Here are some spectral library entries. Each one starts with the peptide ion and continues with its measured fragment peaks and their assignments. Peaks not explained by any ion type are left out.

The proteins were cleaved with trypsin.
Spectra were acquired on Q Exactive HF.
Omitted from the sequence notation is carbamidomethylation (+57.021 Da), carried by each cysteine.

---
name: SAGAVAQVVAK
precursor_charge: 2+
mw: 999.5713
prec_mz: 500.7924
peaks:
  159.076: 66  # b2
  171.112: 7  # AV internal
  200.102: 31  # AQ internal
  200.139: 9  # y2-H2O
  216.097: 100  # b3
  218.149: 28  # y2
  228.133: 23  # QV internal
  259.139: 22  # a4
  269.124: 7  # b4-H2O
  287.135: 41  # b4
  299.171: 69  # VAQ internal
  317.217: 35  # y3
  327.204: 7  # QVV internal
  398.238: 27  # VAQV internal
  416.286: 23  # y4
  544.341: 14  # y5
  615.382: 94  # y6
  714.454: 49  # y7
  785.488: 8  # y8
  842.510: 54  # y9
Confidence: almost certain

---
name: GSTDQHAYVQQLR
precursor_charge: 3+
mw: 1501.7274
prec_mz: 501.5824
peaks:
  158.092: 7  # y1-NH3
  161.092: 4  # ST-CO internal
  171.076: 4  # ST-H2O internal
  175.118: 36  # y1
  189.087: 3  # ST internal
  199.071: 4  # TD-H2O internal
  207.112: 7  # AY-CO internal
  209.103: 15  # HA internal
  217.082: 8  # TD internal
  228.097: 6  # b3-H2O
  228.134: 3  # VQ internal
  235.107: 4  # AY internal
  244.093: 3  # DQ internal
  271.176: 8  # y2-NH3
  288.203: 18  # y2
  337.162: 3  # QHA internal
  381.151: 13  # DQH internal
  399.236: 9  # y3-NH3
  416.261: 49  # y3
  452.189: 8  # DQHA internal
  482.200: 11  # TDQH internal
  507.777: 25  # y8++
  526.307: 8  # y4-H2O
  527.293: 30  # y4-NH3
  544.319: 100  # y4
  620.802: 7  # y10-NH3++
  629.319: 13  # y10++
  643.386: 70  # y5
  671.328: 7  # y11-NH3++
  679.838: 18  # y11++
  697.290: 7  # b7
  789.421: 7  # y6-NH3
  806.450: 86  # y6
  877.485: 93  # y7
  1014.544: 20  # y8
Confidence: almost certain

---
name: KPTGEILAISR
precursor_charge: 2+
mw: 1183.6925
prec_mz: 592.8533
peaks:
  158.092: 2  # y1-NH3
  159.076: 2  # TG internal
  171.112: 9  # PT-CO internal
  175.119: 10  # y1
  199.107: 10  # PT internal
  208.144: 5  # b2-H2O
  209.128: 13  # b2-NH3
  226.154: 38  # b2
  238.117: 3  # PTG-H2O internal
  245.124: 4  # y2-NH3
  256.128: 3  # PTG internal
  262.150: 6  # y2
  288.119: 3  # TGE internal
  300.153: 2  # GEI internal
  327.201: 2  # b3
  358.208: 3  # y3-NH3
  375.234: 5  # y3
  385.170: 11  # PTGE internal
  401.202: 2  # TGEI internal
  446.271: 15  # y4
  471.271: 1  # y9-H2O++
  498.253: 5  # PTGEI internal
  513.264: 2  # b5
  519.800: 2  # y10-H2O++
  528.805: 25  # y10++
  559.355: 21  # y5
  583.847: 23  # parent-H2O++
  584.344: 30  # parent-NH3++
  611.341: 4  # PTGEIL internal
  626.345: 3  # b6
  672.438: 21  # y6
  739.432: 2  # b7
  801.482: 7  # y7
  810.469: 3  # b8
  840.493: 1  # y8-H2O
  858.502: 46  # y8
  923.546: 2  # b9
  941.539: 15  # y9-H2O
  959.549: 72  # y9
  1038.591: 6  # y10-H2O
  1056.602: 100  # y10
Confidence: almost certain